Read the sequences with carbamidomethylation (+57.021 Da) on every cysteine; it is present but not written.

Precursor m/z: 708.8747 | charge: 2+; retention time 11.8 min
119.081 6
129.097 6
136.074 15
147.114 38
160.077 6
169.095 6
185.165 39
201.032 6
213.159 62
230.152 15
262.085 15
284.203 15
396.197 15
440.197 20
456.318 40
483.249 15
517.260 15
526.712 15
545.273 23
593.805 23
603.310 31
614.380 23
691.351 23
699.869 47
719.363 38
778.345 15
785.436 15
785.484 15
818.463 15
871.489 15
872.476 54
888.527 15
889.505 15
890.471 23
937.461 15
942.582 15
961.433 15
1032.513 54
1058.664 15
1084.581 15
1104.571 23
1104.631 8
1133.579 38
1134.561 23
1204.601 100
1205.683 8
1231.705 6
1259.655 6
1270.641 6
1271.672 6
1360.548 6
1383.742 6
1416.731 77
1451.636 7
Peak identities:
y1 +K: 147.114
y4 +PLV: 456.318
y6 +SA: 614.380
y8 +GN: 785.436
y9 +S: 872.476
y10 +C: 1032.513
y11 +T: 1133.579
y12 +A: 1204.601
b2 +IV: 213.159
b3 +A: 284.203
b5 +TC: 545.273
b10: 961.433
b13 +PLV: 1270.641
y12-H2O^2: 593.805
a2: 185.165
precursor-H2O^2: 699.869
int. AP: 169.095
int. TC: 262.085
Proposed sequence: IVATCSGNSAPLVK - 90%
Formula: C60H105N17O20S | Calculated monoisotopic mass: 1415.7443 Da | Mass error: -6.6 ppm | Backbone bonds with an ion: 8 of 13 | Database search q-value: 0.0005 | Stretches of unproven order: I1-V2, G7-N8, S9-A10, P11-V13

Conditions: The sample: organism: Schwanniomyces etchellsii; strain: CECT 11406; material: yeast cells. Proteins were proteolysed with trypsin. These spectra were measured on TripleTOF 6600+.